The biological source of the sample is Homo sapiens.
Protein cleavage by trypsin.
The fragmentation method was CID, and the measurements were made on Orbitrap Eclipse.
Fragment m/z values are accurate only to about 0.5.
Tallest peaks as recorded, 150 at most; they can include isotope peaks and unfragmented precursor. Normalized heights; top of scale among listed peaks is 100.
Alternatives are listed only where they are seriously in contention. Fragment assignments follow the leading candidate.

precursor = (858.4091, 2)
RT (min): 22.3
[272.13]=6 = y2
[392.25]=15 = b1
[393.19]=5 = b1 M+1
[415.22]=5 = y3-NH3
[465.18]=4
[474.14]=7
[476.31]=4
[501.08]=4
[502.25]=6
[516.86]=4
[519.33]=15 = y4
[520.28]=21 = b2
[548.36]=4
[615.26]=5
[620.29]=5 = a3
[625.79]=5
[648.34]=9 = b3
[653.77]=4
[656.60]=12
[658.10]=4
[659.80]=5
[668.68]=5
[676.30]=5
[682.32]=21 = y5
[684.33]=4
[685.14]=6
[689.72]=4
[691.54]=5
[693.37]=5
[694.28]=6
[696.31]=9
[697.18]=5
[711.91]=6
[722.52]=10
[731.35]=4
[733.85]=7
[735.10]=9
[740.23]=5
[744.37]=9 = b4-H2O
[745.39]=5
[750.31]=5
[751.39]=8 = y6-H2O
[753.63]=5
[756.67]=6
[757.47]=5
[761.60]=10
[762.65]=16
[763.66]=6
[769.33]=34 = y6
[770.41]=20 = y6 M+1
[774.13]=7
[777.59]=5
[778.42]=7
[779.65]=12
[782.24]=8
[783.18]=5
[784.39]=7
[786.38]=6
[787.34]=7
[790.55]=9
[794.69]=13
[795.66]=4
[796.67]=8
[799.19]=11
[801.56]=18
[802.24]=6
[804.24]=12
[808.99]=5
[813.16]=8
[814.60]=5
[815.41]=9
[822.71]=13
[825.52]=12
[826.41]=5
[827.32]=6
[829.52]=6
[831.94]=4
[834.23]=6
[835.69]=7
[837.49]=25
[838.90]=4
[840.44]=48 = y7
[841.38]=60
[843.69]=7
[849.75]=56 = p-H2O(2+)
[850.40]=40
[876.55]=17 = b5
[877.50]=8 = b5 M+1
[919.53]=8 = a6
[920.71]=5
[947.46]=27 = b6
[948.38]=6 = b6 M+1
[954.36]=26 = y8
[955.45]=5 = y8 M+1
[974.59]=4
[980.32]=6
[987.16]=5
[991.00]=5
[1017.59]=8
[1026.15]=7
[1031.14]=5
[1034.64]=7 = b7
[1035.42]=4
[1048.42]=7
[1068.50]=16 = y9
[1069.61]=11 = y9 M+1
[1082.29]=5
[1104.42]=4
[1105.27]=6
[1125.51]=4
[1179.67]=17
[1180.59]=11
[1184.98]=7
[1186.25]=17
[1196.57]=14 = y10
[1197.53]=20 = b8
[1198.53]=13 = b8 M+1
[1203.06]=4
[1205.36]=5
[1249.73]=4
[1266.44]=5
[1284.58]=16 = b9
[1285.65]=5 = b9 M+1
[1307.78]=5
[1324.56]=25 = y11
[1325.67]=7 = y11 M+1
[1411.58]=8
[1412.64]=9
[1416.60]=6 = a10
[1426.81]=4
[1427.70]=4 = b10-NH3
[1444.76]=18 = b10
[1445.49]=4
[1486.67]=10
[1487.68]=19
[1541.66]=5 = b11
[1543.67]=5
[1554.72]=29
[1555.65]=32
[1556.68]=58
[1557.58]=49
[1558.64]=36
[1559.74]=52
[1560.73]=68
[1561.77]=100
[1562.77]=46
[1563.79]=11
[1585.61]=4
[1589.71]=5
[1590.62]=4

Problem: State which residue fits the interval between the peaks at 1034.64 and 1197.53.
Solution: Here the gap is 162.89, a match for tyrosine (Y) with its residue mass of 163.06.

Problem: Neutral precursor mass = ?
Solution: Subtract 1.00728 from the m/z and multiply the result by 2: 1714.804 Da.

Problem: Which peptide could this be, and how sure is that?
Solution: (+304.21)-SQQNNASYSC(+57.02)PR
Conf.: 99%
Other candidates: none

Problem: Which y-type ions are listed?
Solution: y2, y4, y5, y6, y7, y8, y9, y10 and y11.